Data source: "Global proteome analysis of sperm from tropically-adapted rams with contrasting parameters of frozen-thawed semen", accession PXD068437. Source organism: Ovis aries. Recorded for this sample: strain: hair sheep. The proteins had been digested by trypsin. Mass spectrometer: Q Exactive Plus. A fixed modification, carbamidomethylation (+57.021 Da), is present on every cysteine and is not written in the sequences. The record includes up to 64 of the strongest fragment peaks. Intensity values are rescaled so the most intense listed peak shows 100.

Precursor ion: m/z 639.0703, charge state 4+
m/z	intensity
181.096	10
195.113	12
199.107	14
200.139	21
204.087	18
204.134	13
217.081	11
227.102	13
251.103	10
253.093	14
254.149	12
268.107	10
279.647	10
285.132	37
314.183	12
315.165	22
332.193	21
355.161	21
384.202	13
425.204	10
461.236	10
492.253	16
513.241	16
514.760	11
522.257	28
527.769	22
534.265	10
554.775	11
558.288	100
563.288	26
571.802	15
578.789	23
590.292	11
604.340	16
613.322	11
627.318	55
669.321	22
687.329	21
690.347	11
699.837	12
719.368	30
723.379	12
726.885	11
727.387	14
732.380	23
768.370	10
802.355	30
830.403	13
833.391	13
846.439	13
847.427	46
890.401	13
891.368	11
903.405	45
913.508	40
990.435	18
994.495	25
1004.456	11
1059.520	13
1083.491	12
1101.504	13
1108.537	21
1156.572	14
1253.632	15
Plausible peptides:
#1 AKPPPTEPAVGHAAQPTTDEPEQGK - probable
Mods: none
Chemical formula: C110H173N31O39
Precursor mass error: +0.5 ppm
Backbone bonds with an ion: 10 of 24
Observed mass: 2552.252 Da
Order not shown by the fragments: A1-K2, P3-Q15, G24-K25
Ion assignments: b2+ at 200.139; y2+ at 204.134; y5++ at 279.647; y3-H2O+ at 314.183; y3-NH3+ at 315.165; y3+ at 332.193; internal PEQ at 355.161; internal PPTE at 425.204; y4+ at 461.236; internal PPPTE at 522.257; y5+ at 558.288; y6-H2O+ at 669.321; y6+ at 687.329; b15++ at 726.885; b15++ isotope at 727.387; y7+ at 802.355; y8+ at 903.405; y9+ at 1004.456; y10-H2O+ at 1083.491; y10+ at 1101.504